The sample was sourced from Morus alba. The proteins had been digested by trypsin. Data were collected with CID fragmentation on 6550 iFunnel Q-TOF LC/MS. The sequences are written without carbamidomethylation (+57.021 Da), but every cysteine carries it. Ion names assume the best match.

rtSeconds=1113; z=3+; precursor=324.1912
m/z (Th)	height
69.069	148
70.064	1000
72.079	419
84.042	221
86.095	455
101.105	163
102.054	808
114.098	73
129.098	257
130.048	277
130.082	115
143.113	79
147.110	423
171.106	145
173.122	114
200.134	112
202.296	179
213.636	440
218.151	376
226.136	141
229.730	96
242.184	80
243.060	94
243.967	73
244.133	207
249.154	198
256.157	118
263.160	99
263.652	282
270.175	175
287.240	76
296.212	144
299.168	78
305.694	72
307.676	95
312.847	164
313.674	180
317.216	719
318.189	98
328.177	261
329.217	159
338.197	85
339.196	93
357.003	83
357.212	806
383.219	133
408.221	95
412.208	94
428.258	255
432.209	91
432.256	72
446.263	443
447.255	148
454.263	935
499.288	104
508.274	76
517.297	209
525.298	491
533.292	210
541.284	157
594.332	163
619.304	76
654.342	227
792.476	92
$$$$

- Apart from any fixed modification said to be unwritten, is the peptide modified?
  No, there is none to report.

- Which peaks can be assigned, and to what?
  70.064 imm(P), 454.263 b4, 102.054 imm(E), 357.212 b3, 317.216 y3, 525.298 b5, 86.095 imm(L/I), 446.263 y4, 72.079 imm(V), 218.151 y2, 428.258 y4-H2O, 654.342 b6, 517.297 y5, 244.133 b2, 101.105 imm(K), 329.217 a3, 499.288 y5-H2O, 263.160 b5 2+, 318.189 prec-H2O 3+, 307.676 y6 2+, 242.184 internal-KI, 299.168 y6-NH3 2+, 508.274 b5-NH3

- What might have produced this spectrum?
    DKIPAEVAK (confidence 0.99)

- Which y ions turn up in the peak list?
  y2, y3, y4, y5 and y6.

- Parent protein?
  Heat shock 70 kDa protein, mitochondrial (L484_014800, W9SKK5, Morus notabilis), residues 593 to 601.

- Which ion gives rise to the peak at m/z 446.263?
  m/z 446.263 is assigned as y4, that is, the last 4 residues (EVAK), charge 1+.